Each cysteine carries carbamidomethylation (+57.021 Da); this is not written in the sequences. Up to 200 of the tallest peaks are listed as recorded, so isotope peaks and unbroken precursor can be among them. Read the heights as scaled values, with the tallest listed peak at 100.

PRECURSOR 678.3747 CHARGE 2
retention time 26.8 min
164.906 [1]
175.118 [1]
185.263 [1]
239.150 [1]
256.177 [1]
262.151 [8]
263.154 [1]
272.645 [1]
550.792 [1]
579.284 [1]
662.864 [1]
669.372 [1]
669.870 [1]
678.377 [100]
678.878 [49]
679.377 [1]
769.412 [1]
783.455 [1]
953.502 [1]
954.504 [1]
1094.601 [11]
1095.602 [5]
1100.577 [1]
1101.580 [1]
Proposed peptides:
1. VRFPSPVPVDSR, 99%
Mods: none
Share of listed intensity explained: 99%
Bond coverage: 6 of 11
Protein: Putative enoyl-CoA hydratase 1 (FEAC_13640, A0A0D8FX69)
Protein positions: 95-106
Taxon: Ferrimicrobium acidiphilum
Matched peaks:
  678.377 p²⁺
  678.878 p²⁺+i
  1094.601 b10
  262.151 y2
  1095.602 b10+i
  1100.577 y10
  953.502 y9
  783.455 b7
  669.372 p-H2O²⁺
  239.150 b2-NH3
  679.377 p²⁺+2i
  669.870 p-H2O²⁺+i
  550.792 y10²⁺
  954.504 y9+i
  263.154 y2+i
  769.412 y7
  256.177 b2
  1101.580 y10+i
  175.118 y1

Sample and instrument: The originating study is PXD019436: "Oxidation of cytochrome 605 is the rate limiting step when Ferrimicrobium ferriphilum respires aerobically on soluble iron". Source species: Ferrimicrobium acidiphilum DSM 19497. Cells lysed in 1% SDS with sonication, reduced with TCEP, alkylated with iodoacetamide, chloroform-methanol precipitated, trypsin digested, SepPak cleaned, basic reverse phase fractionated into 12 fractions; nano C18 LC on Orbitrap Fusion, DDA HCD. Sample conditions: strain: DSM 19497; material: cells. The proteins had been digested by trypsin. Mass spectrometer: Orbitrap Fusion. Fragmentation method: HCD.